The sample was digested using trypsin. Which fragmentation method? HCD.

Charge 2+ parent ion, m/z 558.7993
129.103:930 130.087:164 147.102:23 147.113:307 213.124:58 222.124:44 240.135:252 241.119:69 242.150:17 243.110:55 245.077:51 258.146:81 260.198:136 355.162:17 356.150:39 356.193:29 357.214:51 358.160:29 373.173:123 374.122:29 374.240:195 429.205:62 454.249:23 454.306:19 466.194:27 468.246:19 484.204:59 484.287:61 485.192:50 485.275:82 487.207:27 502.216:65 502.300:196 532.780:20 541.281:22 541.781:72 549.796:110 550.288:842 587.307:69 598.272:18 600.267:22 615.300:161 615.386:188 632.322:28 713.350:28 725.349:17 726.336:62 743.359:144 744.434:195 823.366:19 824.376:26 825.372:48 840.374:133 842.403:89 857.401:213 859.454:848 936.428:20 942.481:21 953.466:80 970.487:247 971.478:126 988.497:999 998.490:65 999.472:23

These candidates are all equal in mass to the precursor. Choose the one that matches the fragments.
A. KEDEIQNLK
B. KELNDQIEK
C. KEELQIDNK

It's A: KEDEIQNLK. b and y ions matched to peaks: 16 for A, 7 for B and 5 for C.

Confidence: 0.99
Peaks accounted for: y1-H2O = 129.103 | y1-NH3 = 130.087 | y1 = 147.113 | b2-H2O = 240.135 | b2-NH3 = 241.119 | IQ internal = 242.150 | QN internal = 243.110 | ED internal = 245.077 | b2 = 258.146 | y2 = 260.198 | b3-H2O = 355.162 | b3-NH3 = 356.150 | IQN internal = 356.193 | y3-NH3 = 357.214 | DEI internal = 358.160 | b3 = 373.173 | EDE internal = 374.122 | y3 = 374.240 | b7++ = 429.205 | b4-H2O = 484.204 | y4-H2O = 484.287 | b4-NH3 = 485.192 | y4-NH3 = 485.275 | EDEI internal = 487.207 | b4 = 502.216 | y4 = 502.300 | p-H2O++ = 549.796 | p-NH3++ = 550.288 | a5 = 587.307 | b5-NH3 = 598.272 | b5 = 615.300 | y5 = 615.386 | b6-H2O = 725.349 | b6-NH3 = 726.336 | b6 = 743.359 | y6 = 744.434 | b7-NH3 = 840.374 | b7 = 857.401 | y7 = 859.454 | b8-NH3 = 953.466 | b8 = 970.487 | y8-NH3 = 971.478 | y8 = 988.497